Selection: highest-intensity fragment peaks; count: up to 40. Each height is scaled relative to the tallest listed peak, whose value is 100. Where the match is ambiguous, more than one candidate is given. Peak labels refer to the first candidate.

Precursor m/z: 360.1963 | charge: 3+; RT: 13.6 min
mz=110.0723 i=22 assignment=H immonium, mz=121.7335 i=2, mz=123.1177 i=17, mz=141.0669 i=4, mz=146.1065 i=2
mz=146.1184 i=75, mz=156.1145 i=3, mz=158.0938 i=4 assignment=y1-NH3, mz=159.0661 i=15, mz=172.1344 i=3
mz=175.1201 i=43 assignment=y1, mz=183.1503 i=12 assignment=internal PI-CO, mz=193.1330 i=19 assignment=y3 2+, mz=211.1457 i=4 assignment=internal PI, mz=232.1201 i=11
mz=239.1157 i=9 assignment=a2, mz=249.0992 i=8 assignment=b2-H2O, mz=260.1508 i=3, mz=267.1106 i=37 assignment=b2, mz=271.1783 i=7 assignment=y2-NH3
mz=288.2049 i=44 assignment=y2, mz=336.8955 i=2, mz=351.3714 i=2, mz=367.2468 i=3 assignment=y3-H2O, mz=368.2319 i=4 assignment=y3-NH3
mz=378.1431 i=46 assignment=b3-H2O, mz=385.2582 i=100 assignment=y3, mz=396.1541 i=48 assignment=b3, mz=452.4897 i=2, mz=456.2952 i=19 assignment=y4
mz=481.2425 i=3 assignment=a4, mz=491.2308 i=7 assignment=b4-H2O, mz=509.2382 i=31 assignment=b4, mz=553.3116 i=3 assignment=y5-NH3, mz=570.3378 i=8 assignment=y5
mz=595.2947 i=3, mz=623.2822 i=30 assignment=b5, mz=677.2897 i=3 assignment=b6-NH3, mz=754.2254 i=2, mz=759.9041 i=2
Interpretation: HEELNAPIR - 99%
Calculated monoisotopic mass: 1077.5567 Da
Mass error: +9.6 ppm
Backbone bonds with an ion: 7 of 8
Precursor neutral mass: 1077.567 Da

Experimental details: The sample was obtained from Homo sapiens. For these spectra the fragmentation method was HCD.